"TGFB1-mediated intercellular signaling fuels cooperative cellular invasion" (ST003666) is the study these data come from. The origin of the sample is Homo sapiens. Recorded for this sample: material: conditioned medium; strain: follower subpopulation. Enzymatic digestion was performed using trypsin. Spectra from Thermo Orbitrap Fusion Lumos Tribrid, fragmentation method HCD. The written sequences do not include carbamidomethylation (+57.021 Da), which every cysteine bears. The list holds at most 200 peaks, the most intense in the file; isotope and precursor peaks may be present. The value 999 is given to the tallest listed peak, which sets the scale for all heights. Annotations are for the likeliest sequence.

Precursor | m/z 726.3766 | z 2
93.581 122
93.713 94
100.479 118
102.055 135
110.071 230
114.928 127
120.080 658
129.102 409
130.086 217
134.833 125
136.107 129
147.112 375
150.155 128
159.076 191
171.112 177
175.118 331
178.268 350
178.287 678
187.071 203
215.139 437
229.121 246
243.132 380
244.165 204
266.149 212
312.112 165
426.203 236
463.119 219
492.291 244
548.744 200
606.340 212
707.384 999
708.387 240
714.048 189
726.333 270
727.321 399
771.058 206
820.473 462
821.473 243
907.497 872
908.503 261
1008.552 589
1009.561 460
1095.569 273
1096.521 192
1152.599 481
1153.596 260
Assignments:
y1 175.118
y4 492.291
y5 606.340
y6 707.384
y7 820.473
y8 907.497
y9 1008.552
y10 1095.569
y11 1152.599
b2 187.071
b5-H2O 426.203
a2 159.076
int LG 171.112
int IT 215.139
imm(F) 120.080
y6 iso1 708.387
y7 iso1 821.473
y8 iso1 908.503
y9 iso1 1009.561
y11 iso1 1153.596
Assignment: ADLGSTSITNLGFR
Estimated confidence: firm, 99%
Molecular formula: C62H102N18O22
Precursor mass error: -2.0 ppm
Organism: Homo sapiens
Measured neutral mass: 1450.739 Da
Termini: one end was not made by the enzyme
Residues whose order the peaks leave open: A1-D2, L11-F13